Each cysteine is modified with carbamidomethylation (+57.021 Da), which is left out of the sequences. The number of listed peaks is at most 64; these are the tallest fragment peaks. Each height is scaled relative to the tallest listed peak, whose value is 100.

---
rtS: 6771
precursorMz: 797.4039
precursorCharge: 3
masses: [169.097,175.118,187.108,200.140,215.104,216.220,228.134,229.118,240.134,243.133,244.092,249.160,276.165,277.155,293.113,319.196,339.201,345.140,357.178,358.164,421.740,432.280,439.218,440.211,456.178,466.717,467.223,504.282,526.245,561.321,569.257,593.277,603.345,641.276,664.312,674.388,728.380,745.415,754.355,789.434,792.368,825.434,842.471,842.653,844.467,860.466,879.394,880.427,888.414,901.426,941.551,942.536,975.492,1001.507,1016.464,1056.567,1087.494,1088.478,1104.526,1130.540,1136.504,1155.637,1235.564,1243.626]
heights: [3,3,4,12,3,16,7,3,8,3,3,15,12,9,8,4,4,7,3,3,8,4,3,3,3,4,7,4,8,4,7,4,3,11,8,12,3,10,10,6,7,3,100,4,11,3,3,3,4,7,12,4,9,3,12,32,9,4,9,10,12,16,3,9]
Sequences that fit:
  NIFM(ox)AAQSAADVVDVPAAVVETR (0.99)
Theoretical neutral mass: 2389.1948 Da | Error: -2.0 ppm | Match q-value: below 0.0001 | From protein: DAK2 domain-containing protein (IGS65_006665, A0AAX1K0X4) | Position in protein: 397-419 | Taxon: Streptococcus mutans | Residues whose order the peaks leave open: N1-I2, F3-A5, A9-D11, V20-E21
Assignments: y1+ = 175.118, y2+ = 276.165, y4+ = 504.282, y5+ = 603.345, y6+ = 674.388, y7+ = 745.415, y8+ = 842.471, y8++ = 421.740, y9+ = 941.551, y10+ = 1056.567, y11+ = 1155.637, b2+ = 228.134, b5+ = 593.277, b6+ = 664.312, b7+ = 792.368, b8+ = 879.394, b11+ = 1136.504, b12+ = 1235.564, y7-NH3+ = 728.380, y8-NH3+ = 825.434, a2+ = 200.140, PA internal = 169.097, DV-CO internal = 187.108, DV internal = 215.104, VE internal = 229.118, PAA internal = 240.134, VPAA internal = 339.201, SAAD internal = 345.140, AADV internal = 357.178

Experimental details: Derived from Streptococcus mutans serotype C. Experimental condition: material: cytoplasmic membrane; medium: Terleckyj defined medium; genotype: sfp deletion. Cleavage enzyme: trypsin. The instrument was Q Exactive HF.